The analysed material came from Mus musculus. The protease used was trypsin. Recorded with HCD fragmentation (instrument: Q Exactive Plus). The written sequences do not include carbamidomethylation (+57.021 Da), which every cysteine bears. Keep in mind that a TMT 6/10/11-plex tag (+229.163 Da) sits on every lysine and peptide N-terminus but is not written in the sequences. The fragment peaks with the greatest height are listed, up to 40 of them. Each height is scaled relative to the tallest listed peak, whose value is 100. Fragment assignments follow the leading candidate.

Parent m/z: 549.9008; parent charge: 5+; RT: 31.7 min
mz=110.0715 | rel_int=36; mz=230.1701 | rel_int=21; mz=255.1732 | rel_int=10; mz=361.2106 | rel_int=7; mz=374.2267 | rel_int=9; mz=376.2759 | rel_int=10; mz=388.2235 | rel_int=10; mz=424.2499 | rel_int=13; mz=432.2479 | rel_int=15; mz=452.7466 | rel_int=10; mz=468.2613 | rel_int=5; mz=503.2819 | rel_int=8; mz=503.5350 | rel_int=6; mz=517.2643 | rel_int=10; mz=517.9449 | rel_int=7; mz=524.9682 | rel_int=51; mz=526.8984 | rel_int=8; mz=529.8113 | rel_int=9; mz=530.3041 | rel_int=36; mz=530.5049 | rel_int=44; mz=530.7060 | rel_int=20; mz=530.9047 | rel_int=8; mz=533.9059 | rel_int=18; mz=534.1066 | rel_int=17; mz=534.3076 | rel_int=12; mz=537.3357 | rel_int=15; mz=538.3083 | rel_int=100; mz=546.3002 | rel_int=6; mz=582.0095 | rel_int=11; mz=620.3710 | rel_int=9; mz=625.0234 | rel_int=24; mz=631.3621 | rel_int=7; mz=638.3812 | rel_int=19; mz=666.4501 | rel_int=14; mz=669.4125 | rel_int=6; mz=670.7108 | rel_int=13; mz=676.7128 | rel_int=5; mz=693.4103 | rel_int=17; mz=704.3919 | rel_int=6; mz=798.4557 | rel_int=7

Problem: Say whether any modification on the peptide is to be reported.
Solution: Yes, record phosphorylation on S10.

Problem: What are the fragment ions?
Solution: Imm-H = 110.0715; tag ion = 230.1701; y1 = 376.2759; b5 2+ = 388.2235; b2 = 424.2499; b6 2+ = 452.7466; b7 2+ = 517.2643; prec-H3PO4 5+ = 530.3041; prec-H3PO4 5+ isotope = 530.5049; prec-H3PO4 5+ 2nd isotope = 530.7060; prec-H3PO4 5+ 3rd isotope = 530.9047; b3 = 537.3357; y7 2+ = 538.3083; prec-H2O 5+ = 546.3002; b4-H2O = 620.3710; b4 = 638.3812; y4 = 693.4103

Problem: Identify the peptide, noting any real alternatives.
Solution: HGLTHEELKS(ph)PREPGYK (99%)

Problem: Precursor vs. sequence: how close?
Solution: Taking 549.8997 as the calculated m/z, the error equals +2.1 ppm.